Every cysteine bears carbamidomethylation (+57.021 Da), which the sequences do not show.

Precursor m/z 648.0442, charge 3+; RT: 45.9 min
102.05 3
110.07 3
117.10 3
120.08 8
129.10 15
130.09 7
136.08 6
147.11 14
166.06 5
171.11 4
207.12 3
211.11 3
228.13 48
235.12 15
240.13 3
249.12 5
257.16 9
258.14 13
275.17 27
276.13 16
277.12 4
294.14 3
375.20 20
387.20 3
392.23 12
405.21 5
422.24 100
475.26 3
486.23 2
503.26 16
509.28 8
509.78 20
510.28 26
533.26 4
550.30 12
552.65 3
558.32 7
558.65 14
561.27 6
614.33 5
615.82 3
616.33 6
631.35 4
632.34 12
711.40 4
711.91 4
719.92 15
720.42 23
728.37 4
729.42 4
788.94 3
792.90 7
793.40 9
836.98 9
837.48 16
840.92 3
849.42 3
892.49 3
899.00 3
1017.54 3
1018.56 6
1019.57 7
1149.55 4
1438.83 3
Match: LGVPHPLQQNLNKDKIK
Assignment confidence: probable, 90%
Modified residues: none; Formula: C87H148N26O24; Monoisotopic mass: 1941.1160 Da; Matched intensity: 21%; Backbone bonds with an ion: 4 of 16; Precursor neutral mass: 1941.111 Da
Ions assigned:
m/z 110.07: H immonium
m/z 129.10: y1-H2O
m/z 130.09: y1-NH3
m/z 147.11: y1
m/z 171.11: b2
m/z 558.32: y14³⁺
m/z 558.65: y14³⁺ iso1
m/z 711.40: b13-H2O²⁺
m/z 719.92: y12²⁺
m/z 720.42: y12²⁺ iso1
m/z 836.98: y14²⁺
m/z 837.48: y14²⁺ iso1
m/z 1438.83: y12

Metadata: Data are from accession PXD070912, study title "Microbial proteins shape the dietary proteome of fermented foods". Experimental condition: material: tempeh; extract: SDS lysate, S-Trap tryptic peptides. Digest: trypsin. Measured on Orbitrap Exploris 480 (HCD).